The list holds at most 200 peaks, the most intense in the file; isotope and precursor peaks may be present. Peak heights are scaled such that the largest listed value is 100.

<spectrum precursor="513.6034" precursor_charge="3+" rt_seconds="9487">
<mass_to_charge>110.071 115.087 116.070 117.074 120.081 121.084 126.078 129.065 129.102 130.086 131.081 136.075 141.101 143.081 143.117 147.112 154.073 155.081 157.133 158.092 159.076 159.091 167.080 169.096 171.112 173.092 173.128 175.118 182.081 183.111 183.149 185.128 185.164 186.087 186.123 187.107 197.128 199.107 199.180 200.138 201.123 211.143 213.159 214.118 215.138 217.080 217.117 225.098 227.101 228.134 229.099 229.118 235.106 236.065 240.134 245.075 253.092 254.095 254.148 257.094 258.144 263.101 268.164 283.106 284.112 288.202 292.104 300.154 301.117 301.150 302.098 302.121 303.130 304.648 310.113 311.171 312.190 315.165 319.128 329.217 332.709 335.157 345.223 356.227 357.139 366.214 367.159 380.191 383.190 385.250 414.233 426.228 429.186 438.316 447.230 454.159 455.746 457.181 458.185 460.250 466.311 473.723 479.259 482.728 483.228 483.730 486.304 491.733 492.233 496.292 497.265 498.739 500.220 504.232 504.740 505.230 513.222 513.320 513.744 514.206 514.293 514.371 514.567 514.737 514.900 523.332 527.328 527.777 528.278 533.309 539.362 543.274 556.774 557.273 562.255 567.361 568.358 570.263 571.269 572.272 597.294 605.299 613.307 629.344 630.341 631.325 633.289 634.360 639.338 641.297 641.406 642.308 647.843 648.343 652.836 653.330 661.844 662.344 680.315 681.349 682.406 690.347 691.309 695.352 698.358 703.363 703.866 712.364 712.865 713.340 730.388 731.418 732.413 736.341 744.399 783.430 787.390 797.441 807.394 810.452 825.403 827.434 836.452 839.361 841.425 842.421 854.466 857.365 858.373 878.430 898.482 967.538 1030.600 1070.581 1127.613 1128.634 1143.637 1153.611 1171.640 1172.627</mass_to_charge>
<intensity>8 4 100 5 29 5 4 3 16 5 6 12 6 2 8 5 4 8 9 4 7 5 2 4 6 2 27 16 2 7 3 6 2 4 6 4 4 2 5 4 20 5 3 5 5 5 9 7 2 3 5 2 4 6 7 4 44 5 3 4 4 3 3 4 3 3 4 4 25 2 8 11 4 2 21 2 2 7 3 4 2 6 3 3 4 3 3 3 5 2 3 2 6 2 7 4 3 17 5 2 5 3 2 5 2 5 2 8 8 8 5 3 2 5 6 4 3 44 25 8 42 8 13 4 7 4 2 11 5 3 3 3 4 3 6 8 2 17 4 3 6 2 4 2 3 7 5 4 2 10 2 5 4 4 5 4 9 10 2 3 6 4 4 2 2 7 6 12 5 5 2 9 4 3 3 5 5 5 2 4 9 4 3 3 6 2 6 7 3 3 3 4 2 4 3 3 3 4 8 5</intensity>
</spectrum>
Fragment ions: 116.070 -> y1; 253.092 -> b2; 120.081 -> immonium F; 310.113 -> b3; 570.263 -> b5; 457.181 -> b4; 712.364 -> b13²⁺; 641.297 -> b6; 662.344 -> b12²⁺+i; 661.844 -> b12²⁺; 217.117 -> y2; 110.071 -> immonium H; 857.365 -> b8; 703.363 -> b13-H2O²⁺; 225.098 -> a2; 429.186 -> b8²⁺; 703.866 -> b13-H2O²⁺+i; 797.441 -> y7; 652.836 -> b12-H2O²⁺; 466.311 -> VRPI internal; 121.084 -> immonium F+i; 712.865 -> b13²⁺+i; 254.095 -> b2+i; 458.185 -> b4+i; 117.074 -> y1+i; 229.099 -> b4²⁺; 571.269 -> b5+i; 613.307 -> a6; 556.774 -> b10²⁺; 653.330 -> b12-NH3²⁺; 292.104 -> b3-H2O; 898.482 -> y8; 858.373 -> b8+i; 557.273 -> b10²⁺+i; 839.361 -> b8-H2O; 312.190 -> y3-H2O; 605.299 -> b11²⁺; 199.107 -> y2-H2O; 332.709 -> y6-H2O²⁺
Ranked matches:
* DHGFLATDVRPITP | 0.99
PTMs: none
Chemical formula: C69H107N19O21
Theoretical neutral mass: 1537.7889 Da
Precursor mass error: -0.3 ppm
Intensity explained: 31%
Backbone bonds with an ion: 11 of 13
Precursor neutral mass: 1537.788 Da

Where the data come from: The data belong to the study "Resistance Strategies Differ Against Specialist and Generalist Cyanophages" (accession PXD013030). Sample details: organism: Synechococcus; treatment: cyanophage infection. The proteins were cleaved with trypsin. The mass spectrometer used was Q Exactive, with HCD as the fragmentation method.